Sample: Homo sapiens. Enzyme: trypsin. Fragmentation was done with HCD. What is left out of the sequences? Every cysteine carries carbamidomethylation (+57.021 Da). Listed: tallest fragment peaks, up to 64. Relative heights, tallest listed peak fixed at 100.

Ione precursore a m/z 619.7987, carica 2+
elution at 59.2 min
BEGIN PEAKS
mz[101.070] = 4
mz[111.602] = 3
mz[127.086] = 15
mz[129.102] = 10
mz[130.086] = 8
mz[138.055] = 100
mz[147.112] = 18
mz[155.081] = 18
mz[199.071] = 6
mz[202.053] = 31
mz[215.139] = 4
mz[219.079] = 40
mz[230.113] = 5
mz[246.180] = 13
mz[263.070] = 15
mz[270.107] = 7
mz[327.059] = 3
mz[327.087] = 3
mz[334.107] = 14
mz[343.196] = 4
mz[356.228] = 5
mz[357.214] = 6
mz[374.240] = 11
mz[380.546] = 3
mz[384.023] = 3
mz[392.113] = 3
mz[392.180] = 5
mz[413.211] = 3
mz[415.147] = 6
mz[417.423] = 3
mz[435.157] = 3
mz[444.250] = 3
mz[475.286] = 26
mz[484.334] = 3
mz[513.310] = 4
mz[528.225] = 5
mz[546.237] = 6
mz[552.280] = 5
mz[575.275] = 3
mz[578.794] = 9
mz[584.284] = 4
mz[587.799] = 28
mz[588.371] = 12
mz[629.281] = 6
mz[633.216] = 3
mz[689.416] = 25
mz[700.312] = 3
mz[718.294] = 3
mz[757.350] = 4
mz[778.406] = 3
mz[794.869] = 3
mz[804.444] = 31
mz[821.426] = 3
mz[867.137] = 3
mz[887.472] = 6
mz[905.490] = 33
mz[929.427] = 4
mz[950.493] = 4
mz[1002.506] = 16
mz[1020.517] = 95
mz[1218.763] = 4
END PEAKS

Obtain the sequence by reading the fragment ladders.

The precursor sits at m/z 619.7987 with charge 2+, so the neutral mass is 1237.583 Da.

The y series is read from the C-terminus and starts from water plus a proton (19.018):
y1 147.112: +128.094 = K
y2 246.180: +99.068 = V
y3 374.240: +128.060 = Q
y4 475.286: +101.046 = T
y5 588.371: +113.085 = L/I
y6 689.416: +101.045 = T
y7 804.444: +115.028 = D
y8 905.490: +101.046 = T
y9 1020.517: +115.027 = D
From: last y ion; to: whole peptide (MH+); difference: 218.07 = a gap that fits A + M(+15.99), or M + S (order open)

b series, read from the N-terminus, starting from a proton (1.007):
b2 219.079: +218.072 = a gap that fits A + M(+15.99), or M + S (order open)
b3 334.107: +115.028 = D
b4 435.157: +101.050 = T

These steps get as far as [gap 218.072]DTDTLTQVK, leaving the gaps open. Each L may be isoleucine.

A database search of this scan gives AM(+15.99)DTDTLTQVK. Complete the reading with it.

Gap 218.072 -> AM(+15.99) (218.073)
Its calculated mass is 1237.586 Da, and the precursor gives 1237.583.

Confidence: almost certain
Fragment assignments: y1+ = 147.112 | y2+ = 246.180 | y3+ = 374.240 | y4+ = 475.286 | y5+ = 588.371 | y6+ = 689.416 | y7+ = 804.444 | y8+ = 905.490 | y9+ = 1020.517 | y10++ = 584.284 | b2+ = 219.079 | b3+ = 334.107 | b4+ = 435.157 | y1-H2O+ = 129.102 | y1-NH3+ = 130.086 | y3-H2O+ = 356.228 | y3-NH3+ = 357.214 | y8-H2O+ = 887.472 | y9-H2O+ = 1002.506 | y10-CH4SO++ = 552.280 | y10-H2O++ = 575.275 | b2-CH4SO+ = 155.081 | b3-CH4SO+ = 270.107 | b6-H2O+ = 633.216 | b7-CH4SO+ = 700.312 | parent-CH4SO++ = 587.799 | int. TL = 215.139 | int. TQ = 230.113 | int. M(+15.99)D = 263.070 | int. LTQ = 343.196 | Imm-Q = 101.070